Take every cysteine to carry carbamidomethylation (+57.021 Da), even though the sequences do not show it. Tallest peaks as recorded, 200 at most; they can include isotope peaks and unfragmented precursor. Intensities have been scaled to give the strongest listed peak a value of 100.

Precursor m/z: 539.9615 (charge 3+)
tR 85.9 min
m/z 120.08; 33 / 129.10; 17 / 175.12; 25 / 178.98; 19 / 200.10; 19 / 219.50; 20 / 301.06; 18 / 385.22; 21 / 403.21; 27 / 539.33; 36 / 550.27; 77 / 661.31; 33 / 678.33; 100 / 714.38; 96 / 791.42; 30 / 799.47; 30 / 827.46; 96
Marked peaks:
y5: 678.33
b6: 714.38
b7: 827.46
y4: 550.27
y5-NH3: 661.31
immonium F: 120.08
a7: 799.47
y6: 791.42
y3: 403.21
y1: 175.12
b3: 385.22
Possible identities:
1) RLDLESLIQFNNR (99%)
Mods: none | Calculated mass: 1616.8635 Da | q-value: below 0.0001 | Precursor neutral mass: 1616.863 Da

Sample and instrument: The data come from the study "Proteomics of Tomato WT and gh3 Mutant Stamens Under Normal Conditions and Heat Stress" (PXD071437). Source species: Solanum lycopersicum. Recorded for this sample: strain: Micro-Tom; material: stamens from 10 mm floral buds. Enzymatic digestion was performed using trypsin. Measurements were performed with Q Exactive as the instrument.